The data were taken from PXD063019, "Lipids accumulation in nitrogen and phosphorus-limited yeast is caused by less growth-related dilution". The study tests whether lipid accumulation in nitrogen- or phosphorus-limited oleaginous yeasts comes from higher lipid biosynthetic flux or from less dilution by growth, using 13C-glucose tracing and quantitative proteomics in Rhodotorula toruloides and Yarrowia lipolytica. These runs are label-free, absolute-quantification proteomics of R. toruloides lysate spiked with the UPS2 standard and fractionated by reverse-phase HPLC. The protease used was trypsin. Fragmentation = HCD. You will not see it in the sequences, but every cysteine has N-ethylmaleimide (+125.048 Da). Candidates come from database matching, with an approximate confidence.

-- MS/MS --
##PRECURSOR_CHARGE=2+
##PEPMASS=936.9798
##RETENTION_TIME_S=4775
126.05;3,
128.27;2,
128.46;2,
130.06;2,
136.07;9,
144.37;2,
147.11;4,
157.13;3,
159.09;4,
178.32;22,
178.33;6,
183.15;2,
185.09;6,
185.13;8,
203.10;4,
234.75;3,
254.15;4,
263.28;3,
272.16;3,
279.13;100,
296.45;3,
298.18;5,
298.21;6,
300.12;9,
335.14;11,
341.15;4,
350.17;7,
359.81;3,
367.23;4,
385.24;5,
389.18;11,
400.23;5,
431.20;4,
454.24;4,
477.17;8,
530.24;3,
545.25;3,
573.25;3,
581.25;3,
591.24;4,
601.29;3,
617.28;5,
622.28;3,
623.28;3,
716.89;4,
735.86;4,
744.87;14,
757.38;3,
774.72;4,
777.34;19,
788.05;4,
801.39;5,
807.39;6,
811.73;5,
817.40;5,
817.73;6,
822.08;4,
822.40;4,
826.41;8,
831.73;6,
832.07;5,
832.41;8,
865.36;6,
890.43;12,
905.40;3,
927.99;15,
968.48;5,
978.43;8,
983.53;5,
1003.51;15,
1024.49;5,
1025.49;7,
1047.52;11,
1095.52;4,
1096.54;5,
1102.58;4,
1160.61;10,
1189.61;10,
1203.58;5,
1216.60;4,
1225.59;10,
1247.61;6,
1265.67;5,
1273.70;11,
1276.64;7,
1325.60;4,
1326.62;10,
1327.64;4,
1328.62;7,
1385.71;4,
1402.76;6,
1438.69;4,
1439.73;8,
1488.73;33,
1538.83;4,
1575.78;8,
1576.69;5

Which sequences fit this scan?
LALSPDSSVLISVDEDGR 0.99

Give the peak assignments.
y5	591.24
y7	777.34
y8	890.43
y9	1003.51
y10	1102.58
y11	1189.61
y12	1276.64
y14	1488.73
y14^2+	744.87
b2	185.13
b3	298.21
b4	385.24
b10	983.53
y14-H2O^2+	735.86
b4-H2O	367.23
a2	157.13
precursor-H2O^2+	927.99
int. ALS-H2O	254.15
int. ALS	272.16
int. LSP	298.18
int. SPD	300.12